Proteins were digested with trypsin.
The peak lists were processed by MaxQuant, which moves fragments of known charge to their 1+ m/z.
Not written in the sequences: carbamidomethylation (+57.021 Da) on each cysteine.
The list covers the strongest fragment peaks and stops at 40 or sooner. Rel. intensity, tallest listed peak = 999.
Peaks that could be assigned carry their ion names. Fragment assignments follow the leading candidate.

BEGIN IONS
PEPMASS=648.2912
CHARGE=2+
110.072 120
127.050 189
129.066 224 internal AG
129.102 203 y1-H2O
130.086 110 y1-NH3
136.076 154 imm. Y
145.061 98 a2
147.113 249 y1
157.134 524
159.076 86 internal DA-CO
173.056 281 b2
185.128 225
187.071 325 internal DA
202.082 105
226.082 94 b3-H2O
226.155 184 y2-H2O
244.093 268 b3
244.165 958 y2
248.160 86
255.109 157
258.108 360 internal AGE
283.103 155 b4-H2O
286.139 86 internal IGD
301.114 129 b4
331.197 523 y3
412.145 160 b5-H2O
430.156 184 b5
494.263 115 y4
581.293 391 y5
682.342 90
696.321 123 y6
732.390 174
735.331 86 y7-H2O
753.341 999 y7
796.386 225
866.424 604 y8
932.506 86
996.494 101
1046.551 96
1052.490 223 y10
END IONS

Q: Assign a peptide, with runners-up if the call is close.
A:
- GDAGEIGDSYSPK (0.99)